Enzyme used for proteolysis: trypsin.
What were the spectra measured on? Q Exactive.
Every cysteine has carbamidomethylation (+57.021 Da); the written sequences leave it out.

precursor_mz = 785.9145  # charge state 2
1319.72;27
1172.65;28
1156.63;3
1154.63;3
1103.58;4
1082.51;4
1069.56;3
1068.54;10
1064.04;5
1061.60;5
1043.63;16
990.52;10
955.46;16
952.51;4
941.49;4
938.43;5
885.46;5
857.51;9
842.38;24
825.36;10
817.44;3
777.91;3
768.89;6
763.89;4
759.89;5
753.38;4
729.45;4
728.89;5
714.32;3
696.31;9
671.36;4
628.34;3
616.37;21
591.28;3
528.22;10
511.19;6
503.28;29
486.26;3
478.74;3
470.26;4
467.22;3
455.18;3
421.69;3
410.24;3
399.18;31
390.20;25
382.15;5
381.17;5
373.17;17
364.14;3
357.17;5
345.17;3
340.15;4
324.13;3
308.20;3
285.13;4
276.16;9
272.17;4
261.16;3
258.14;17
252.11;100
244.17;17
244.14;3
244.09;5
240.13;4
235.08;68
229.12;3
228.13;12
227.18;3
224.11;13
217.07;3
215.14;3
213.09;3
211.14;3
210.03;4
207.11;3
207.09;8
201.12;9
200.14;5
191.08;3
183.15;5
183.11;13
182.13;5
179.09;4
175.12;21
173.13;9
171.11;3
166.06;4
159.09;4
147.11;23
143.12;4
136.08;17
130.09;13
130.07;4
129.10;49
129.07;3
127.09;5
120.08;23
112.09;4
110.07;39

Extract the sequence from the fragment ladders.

The precursor m/z of 785.9145 at charge 2+ translates to a neutral mass of 1569.814 Da.

y series, read from the C-terminus, beginning at water plus a proton (19.018):
y1 147.11: +128.09 = K
y2 276.16: +129.05 = E
y3 390.20: +114.04 = N
y4 503.28: +113.08 = L/I
y5 616.37: +113.09 = L/I
y6 729.45: +113.08 = L/I
y7 857.51: +128.06 = Q
y? 1172.65: +315.14 = possibly E + W
y? 1319.72: +147.07 = F
Subtracting the last y ion from MH+: 251.10 = possibly H + N

With a proton (1.007) as the starting point, the b ladder from the N-terminus reads:
b2 252.11: +251.10 = possibly H + N
b3 399.18: +147.07 = F
b4 528.22: +129.04 = E
b6 714.32: +186.10 = possibly S + V
b7 842.38: +128.06 = Q
b8 955.46: +113.08 = L/I
b9 1068.54: +113.08 = L/I

Together the steps give {251.10}FE{186.10}QLLLNEK, with each open stretch written as its mass. L stands for leucine or isoleucine, which have the same mass.

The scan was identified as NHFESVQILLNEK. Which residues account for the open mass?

251.10: NH, 251.102 by calculation
186.10: SV, 186.100 by calculation
Total: 1569.815 Da calculated, 1569.814 Da from the precursor.

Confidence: very strong
Interpreted peaks: {"imm(H)": 110.07, "imm(F)": 120.08, "y1-H2O": 129.10, "y1-NH3": 130.09, "y1": 147.11, "internal VQ-CO": 200.14, "a2": 224.11, "internal IL": 227.18, "internal VQ": 228.13, "b2-NH3": 235.08, "internal NE": 244.09, "b2": 252.11, "y2-H2O": 258.14, "y2": 276.16, "internal HF": 285.13, "internal LNE": 357.17, "y3-NH3": 373.17, "b3-H2O": 381.17, "b3-NH3": 382.15, "y3": 390.20, "b3": 399.18, "b7²⁺": 421.69, "internal LLNE": 470.26, "y4-NH3": 486.26, "y4": 503.28, "b4-NH3": 511.19, "b4": 528.22, "y5": 616.37, "b6-H2O": 696.31, "b6": 714.32, "y12²⁺": 728.89, "y6": 729.45, "b7-NH3": 825.36, "b7": 842.38, "y7": 857.51, "b8-NH3": 938.43, "b8": 955.46, "b9": 1068.54, "y10-H2O": 1154.63, "y10": 1172.65, "y11": 1319.72}